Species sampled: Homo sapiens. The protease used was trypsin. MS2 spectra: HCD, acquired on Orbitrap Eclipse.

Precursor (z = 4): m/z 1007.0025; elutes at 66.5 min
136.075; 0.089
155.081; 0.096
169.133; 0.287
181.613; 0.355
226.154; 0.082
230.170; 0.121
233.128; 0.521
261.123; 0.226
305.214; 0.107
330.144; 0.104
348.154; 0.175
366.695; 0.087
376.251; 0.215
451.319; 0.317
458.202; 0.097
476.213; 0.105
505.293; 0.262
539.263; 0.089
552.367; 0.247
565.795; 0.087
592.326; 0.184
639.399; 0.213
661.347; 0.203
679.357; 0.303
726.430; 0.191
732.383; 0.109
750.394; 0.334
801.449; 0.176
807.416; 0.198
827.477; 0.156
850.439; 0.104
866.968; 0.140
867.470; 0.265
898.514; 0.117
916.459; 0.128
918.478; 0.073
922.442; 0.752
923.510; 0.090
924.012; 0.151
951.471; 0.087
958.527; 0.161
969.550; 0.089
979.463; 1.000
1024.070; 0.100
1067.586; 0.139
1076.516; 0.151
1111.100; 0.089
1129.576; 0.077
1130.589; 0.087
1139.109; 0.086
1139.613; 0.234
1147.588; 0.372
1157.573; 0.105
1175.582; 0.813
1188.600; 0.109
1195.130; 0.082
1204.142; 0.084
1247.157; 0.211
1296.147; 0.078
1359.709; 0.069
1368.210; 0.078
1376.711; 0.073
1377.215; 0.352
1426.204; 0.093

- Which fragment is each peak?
  b8+: 979.46
b10+: 1175.58
b7+: 922.44
int. PY-CO: 233.13
a10+: 1147.59
b5+: 750.39
y1+: 451.32
b4+: 679.36
y14-H3PO4++ iso1: 867.47
b2+: 505.29
y2+: 552.37
int. PY: 261.12
b1+: 376.25
y3+: 639.40
b4-H2O+: 661.35
b6+: 807.42
y4+: 726.43
b3+: 592.33
y13-H3PO4++: 801.45
int. PYS: 348.15
y5+: 827.48
y15-H3PO4++ iso1: 924.01
b9+: 1076.52
y14-H3PO4++: 866.97
y6+: 898.51
b5-H2O+: 732.38
cleaved tag: 305.21
int. PYSQ: 476.21
b10-H2O+: 1157.57
y13++: 850.44
int. PYS-H2O: 330.14
int. GP: 155.08
y15-H3PO4++: 923.51
y7+: 969.55
Imm-Y: 136.08
a8+: 951.47
y20-H3PO4++: 1139.11
y24-H3PO4++: 1376.71

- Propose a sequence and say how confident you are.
  [TMTpro]-AESSAGDGPVPYSQGSSSLIMPRPNS[Phospho]VAATSSTK[TMTpro] - high, 99%

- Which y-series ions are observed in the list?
  y1, y2, y3, y4, y5, y6, y7 and y13.

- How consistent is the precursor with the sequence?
  The theoretical value, m/z 1007.0009, yields a relative error of +1.6 ppm.

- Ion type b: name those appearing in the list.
  b1, b2, b3, b4, b5, b6, b7, b8, b9 and b10.